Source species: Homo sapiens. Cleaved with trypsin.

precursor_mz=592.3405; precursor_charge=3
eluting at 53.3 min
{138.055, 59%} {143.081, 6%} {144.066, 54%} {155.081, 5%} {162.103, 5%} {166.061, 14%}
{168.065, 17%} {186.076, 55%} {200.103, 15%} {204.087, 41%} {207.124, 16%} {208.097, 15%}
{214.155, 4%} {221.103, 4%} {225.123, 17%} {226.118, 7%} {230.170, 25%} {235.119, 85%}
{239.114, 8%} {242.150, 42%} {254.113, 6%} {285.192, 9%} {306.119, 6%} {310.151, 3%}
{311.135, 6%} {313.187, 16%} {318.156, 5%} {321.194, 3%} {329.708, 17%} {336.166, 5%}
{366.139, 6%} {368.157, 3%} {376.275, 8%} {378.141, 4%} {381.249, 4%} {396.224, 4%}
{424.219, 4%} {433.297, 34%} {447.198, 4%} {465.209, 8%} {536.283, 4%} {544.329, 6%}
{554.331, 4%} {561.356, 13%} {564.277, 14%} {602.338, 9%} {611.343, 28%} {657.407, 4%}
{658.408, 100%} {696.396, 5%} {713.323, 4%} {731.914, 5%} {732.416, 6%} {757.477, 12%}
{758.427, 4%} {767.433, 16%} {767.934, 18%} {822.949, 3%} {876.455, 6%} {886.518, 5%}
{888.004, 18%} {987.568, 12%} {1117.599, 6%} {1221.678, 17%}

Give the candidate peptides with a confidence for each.
LQAAGLPHTEVPQGK[TMT6plex]
Est. probability: 99%

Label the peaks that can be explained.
{"y(1)": 376.275, "y(2)": 433.297, "y(3)": 561.356, "y(4)": 658.408, "y(4)(2+)": 329.708, "y(5)": 757.477, "y(6)": 886.518, "y(7)": 987.568, "y(9)": 1221.678, "y(9)(2+)": 611.343, "y(11)(2+)": 696.396, "y(12)(2+)": 731.914, "y(13)(2+)": 767.433, "b(2)": 242.150, "b(3)": 313.187, "b(6)": 554.331, "b(11)": 1117.599, "y(3)-NH3": 544.329, "y(4)-NH3(2+)": 321.194, "y(9)-H2O(2+)": 602.338, "y(13)-H2O(2+)": 758.427, "y(14)-NH3(2+)": 822.949, "b(2)-NH3": 225.123, "b(5)-NH3": 424.219, "a(2)": 214.155, "a(3)": 285.192, "parent(2+)": 888.004, "int AA": 143.081, "int QA": 200.103, "int PH-CO": 207.124, "int HT-H2O": 221.103, "int PQ": 226.118, "int PH": 235.119, "int HT": 239.114, "int PHT-H2O": 318.156, "int PHT": 336.166, "int HTE": 368.157, "int PHTE": 465.209, "int PHTEV": 564.277, "whole tag": 230.170, "y(12)(2+) 13C": 732.416, "y(13)(2+) 13C": 767.934}

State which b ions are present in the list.
b2, b3, b6 and b11.

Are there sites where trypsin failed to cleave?
None present.

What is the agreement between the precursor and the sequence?
The calculated m/z equals 592.3386; accordingly, the error equals +3.2 ppm.